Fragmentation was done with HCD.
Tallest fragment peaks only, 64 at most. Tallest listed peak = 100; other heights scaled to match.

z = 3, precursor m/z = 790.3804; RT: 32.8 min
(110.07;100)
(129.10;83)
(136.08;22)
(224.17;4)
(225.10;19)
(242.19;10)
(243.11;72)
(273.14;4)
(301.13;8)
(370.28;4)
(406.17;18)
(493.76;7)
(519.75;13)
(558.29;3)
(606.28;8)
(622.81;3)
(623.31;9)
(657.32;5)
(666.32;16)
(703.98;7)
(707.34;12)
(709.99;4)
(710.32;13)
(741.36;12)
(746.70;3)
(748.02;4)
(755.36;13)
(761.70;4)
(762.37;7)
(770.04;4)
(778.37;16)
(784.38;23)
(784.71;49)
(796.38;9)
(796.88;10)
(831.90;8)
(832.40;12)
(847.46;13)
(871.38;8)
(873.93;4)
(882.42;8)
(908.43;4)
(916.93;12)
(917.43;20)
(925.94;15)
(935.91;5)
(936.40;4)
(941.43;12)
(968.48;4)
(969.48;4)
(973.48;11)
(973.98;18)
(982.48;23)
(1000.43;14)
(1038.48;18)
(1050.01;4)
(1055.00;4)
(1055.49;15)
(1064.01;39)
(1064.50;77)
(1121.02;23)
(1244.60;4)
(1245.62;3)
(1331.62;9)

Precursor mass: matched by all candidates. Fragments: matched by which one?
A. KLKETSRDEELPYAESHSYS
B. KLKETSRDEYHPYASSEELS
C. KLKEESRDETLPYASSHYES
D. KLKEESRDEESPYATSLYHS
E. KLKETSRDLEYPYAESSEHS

Result: D, KLKEESRDEESPYATSLYHS. b and y ions matched to peaks: 5 for A, 5 for B, 8 for C, 25 for D and 7 for E.

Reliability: almost certain
Fragment assignments:
- y2 +HS, 243.11
- y3 +Y, 406.17
- y5 +SL, 606.28
- y6 +T, 707.34
- y7 +A, 778.37
- y8 +Y, 941.43
- y9 +P, 1038.48
- y9++, 519.75
- y15++, 871.38
- y16++ +E, 935.91
- y17++ +E, 1000.43
- y18+++ +K, 709.99
- y19++ +L, 1121.02
- b2 +KL, 242.19
- b3 +K, 370.28
- b8++, 493.76
- b9++ +E, 558.29
- b10 +E, 1244.60
- b10++, 622.81
- b11++ +S, 666.32
- b13++ +PY, 796.38
- b14++ +A, 831.90
- b15++ +T, 882.42
- b16++ +S, 925.94
- b17++ +L, 982.48
- b18++ +Y, 1064.01
- y2-H2O, 225.10
- b2-H2O, 224.17
- b11-H2O++, 657.32
- b16-H2O++, 916.93
- b16-NH3++, 917.43
- b17-H2O++, 973.48
- b18-H2O++, 1055.00
- b18-NH3++, 1055.49
- precursor-H2O+++, 784.38
- precursor-NH3+++, 784.71
- internal-YH-CO, 273.14
- internal-YH, 301.13
- H immonium, 110.07
- Y immonium, 136.08
- b13++ M+1, 796.88
- b14++ M+1, 832.40
- b17-H2O++ M+1, 973.98